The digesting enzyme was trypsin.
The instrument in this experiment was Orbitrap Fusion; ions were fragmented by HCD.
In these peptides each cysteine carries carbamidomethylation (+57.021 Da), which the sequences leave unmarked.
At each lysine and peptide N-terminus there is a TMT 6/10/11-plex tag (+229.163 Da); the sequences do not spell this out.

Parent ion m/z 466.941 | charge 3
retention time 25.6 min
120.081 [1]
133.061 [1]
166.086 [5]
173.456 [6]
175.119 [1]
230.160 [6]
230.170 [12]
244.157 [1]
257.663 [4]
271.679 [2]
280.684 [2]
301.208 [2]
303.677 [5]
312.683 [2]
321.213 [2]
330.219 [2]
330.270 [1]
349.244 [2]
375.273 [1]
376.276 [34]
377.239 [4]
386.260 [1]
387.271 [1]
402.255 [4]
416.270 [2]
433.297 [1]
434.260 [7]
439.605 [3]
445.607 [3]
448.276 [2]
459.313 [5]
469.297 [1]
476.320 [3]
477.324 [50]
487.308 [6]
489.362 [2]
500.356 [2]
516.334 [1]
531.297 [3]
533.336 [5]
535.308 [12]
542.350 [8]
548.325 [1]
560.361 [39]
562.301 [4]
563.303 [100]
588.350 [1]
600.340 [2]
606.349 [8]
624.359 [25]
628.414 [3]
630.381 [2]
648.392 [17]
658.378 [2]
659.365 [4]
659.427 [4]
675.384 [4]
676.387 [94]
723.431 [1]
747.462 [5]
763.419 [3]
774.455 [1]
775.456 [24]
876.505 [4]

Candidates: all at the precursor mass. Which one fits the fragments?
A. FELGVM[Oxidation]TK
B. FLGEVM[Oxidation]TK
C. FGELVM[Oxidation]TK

C, sequence FGELVM[Oxidation]TK.

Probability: 99%
Peak identities:
mz,ion
376.276,y(1)
477.324,y(2)
624.359,y(3)
312.683,y(3)++
723.431,y(4)
377.239,b(1)
434.260,b(2)
563.303,b(3)
676.387,b(4)
775.456,b(5)
459.313,y(2)-H2O
230.160,y(2)-H2O++
560.361,y(3)-CH4SO
606.349,y(3)-H2O
280.684,y(3)-CH4SO++
303.677,y(3)-H2O++
659.427,y(4)-CH4SO
658.378,b(4)-H2O
349.244,a(1)
535.308,a(3)
648.392,a(4)
747.462,a(5)
445.607,prec-CH4SO+++
120.081,F immonium
230.170,tag ion